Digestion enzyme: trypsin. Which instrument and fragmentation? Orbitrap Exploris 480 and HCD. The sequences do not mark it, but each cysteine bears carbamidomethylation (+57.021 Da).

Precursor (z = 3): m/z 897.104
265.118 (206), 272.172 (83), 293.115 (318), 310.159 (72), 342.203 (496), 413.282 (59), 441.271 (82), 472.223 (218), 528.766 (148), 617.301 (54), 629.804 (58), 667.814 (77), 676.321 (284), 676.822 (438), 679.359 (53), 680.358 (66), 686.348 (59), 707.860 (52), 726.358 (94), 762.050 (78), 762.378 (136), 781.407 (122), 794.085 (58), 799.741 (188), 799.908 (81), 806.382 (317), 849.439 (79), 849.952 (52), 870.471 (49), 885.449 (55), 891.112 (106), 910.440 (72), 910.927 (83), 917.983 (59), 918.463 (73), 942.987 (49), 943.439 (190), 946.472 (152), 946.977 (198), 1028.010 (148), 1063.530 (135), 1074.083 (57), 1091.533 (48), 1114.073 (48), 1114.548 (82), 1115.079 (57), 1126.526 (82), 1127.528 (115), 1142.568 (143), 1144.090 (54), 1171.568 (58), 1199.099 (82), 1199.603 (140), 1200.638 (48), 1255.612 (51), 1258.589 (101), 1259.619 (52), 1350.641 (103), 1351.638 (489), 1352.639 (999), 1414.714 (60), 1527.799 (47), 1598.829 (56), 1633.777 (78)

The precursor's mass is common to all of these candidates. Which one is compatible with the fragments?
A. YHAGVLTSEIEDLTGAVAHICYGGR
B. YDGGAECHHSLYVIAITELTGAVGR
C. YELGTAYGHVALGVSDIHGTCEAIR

YELGTAYGHVALGVSDIHGTCEAIR, labeled C. Matched b and y fragment ions: 0 for A, 0 for B and 18 for C.

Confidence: 0.99
Identified fragments:
y(7): 806.382
y(8): 943.439
y(8)(2+): 472.223
y(9)(2+): 528.766
y(10): 1171.568
y(11): 1258.589
y(11)(2+): 629.804
y(15)(2+): 799.908
y(16)(2+): 849.439
y(17)(2+): 917.983
y(18)(2+): 946.472
y(19)(2+): 1028.010
y(20)(2+): 1063.530
y(22)(2+): 1142.568
y(22)(3+): 762.050
y(23)(2+): 1199.099
y(23)(3+): 799.741
b(2): 293.115
b(10): 1091.533
b(16): 1633.777
b(6)-H2O: 617.301
a(2): 265.118
p-H2O(3+): 891.112
y(22)(3+) 13C: 762.378
y(18)(2+) 13C: 946.977
y(23)(2+) 13C: 1199.603
Likely also present: VLEVPQTEDTPFYPR, charge 2, m/z 895.95; its peaks: y(2) 272.172, b(3) 342.203, b(4) 441.271, y(5) 679.359, y(11) 1350.641